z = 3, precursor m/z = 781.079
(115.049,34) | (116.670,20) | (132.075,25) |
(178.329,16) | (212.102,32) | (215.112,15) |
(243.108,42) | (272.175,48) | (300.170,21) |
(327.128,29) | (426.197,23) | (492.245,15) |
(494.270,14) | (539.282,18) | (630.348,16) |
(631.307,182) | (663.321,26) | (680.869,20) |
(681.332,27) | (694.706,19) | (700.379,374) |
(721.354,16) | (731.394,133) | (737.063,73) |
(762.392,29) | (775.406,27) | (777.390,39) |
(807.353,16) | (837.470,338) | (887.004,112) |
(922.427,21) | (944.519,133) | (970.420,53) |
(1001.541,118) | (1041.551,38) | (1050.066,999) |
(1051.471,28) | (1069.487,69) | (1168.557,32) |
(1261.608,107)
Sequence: GGQPNDVLVTTINRVPGEVGYR
Posterior probability: 99%
Share of listed intensity explained: 75% | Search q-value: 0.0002 | Order taken from the database: L8-V9, I12-V15, P16-E18, V19-R22
Marked peaks:
- 1050.066: y19^2
- 700.379: y19^3
- 837.470: y15^2
- 731.394: y13^2
- 944.519: y17^2
- 1001.541: y18^2
- 887.004: y16^2
- 243.108: b3
- 777.390: y7
- 1041.551: y19-NH3^2
- 115.049: b2
- 212.102: int PN
- 327.128: int PND
- 775.406: parent-NH3^3
- 426.197: int PNDV
- 680.869: y12^2
- 539.282: int PNDVL
- 630.348: y11^2
- 215.112: a3
- 494.270: y4
Likely co-fragmented peptide: WLPLESNPESFNK [z=2] - b2 300.170, y6 721.354, y8 922.427, y9 1051.471, y11 1261.608

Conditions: Species in the dataset: Yarrowia lipolytica and Rhodotorula toruloides. Sample conditions: strain: IFO0880; material: cells; method: label-free data-dependent acquisition, Orbitrap Fusion Lumos. Cleaved with trypsin. Peptides were fragmented with HCD.